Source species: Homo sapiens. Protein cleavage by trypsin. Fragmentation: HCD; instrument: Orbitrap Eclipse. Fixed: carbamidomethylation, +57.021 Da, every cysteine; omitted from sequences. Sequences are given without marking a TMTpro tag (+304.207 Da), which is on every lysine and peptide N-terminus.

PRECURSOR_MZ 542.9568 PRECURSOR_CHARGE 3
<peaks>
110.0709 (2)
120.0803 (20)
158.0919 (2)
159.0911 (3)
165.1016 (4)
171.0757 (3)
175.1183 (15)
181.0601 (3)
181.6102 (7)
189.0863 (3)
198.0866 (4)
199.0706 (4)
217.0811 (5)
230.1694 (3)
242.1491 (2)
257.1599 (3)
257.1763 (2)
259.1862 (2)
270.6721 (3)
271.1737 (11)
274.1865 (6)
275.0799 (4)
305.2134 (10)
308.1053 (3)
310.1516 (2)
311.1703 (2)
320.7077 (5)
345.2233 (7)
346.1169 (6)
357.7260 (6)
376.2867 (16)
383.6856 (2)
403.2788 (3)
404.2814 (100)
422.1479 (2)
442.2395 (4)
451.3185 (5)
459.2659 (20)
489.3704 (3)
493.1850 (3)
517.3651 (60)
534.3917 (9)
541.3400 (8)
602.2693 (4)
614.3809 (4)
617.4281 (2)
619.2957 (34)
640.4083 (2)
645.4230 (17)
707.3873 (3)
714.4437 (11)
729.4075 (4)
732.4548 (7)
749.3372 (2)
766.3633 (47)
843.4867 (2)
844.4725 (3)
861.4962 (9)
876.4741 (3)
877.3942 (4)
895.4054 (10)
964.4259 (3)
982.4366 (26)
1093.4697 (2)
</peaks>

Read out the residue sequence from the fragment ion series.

The precursor appears at m/z 542.9568 with charge 3+; its neutral mass is 1625.849 Da.

Beginning at water plus a proton (19.018), read the y ions from the C-terminus:
y1 175.1183: +156.1005 = R
y2 274.1865: +99.0682 = V
y3 345.2233: +71.0368 = A
y4 459.2659: +114.0426 = N
y5 619.2957: +160.0298 = C(+57.02)
y6 766.3633: +147.0676 = F
y7 895.4054: +129.0421 = E
y8 982.4366: +87.0312 = S
Delta (MH+ - last y): 644.42 = a gap (residues unknown)

b series, read from the N-terminus, starting from a proton (1.007):
b1 404.2814: +403.2741 = V with the terminal +304.21
b2 517.3651: +113.0837 = L/I
b3 645.4230: +128.0579 = Q
b4 732.4548: +87.0318 = S
b5 861.4962: +129.0414 = E

Peptide match VLQSEFCNAVR; calc. mass 1625.852 Da. Telling L from I takes more than these masses.

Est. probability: 0.99
Ions assigned:
y1 175.1183
y2 274.1865
y3 345.2233
y4 459.2659
y5 619.2957
y5(2+) 310.1516
y6 766.3633
y6(2+) 383.6856
y7 895.4054
y8 982.4366
b1 404.2814
b2 517.3651
b3 645.4230
b4 732.4548
b5 861.4962
y1-17 158.0919
y2-17 257.1599
y4-17 442.2395
y5-17 602.2693
y6-17 749.3372
y7-18 877.3942
y8-18 964.4259
y9-17 1093.4697
b4-18 714.4437
b5-18 843.4867
b5-17 844.4725
a1 376.2867
a2 489.3704
a3 617.4281
SE-28 internal 189.0863
SE-18 internal 199.0706
SE internal 217.0811
LQ internal 242.1491
CN internal 275.0799
FC internal 308.1053
CNA internal 346.1169
FCN internal 422.1479
FCNA internal 493.1850
F immonium 120.0803
tag ion 305.2134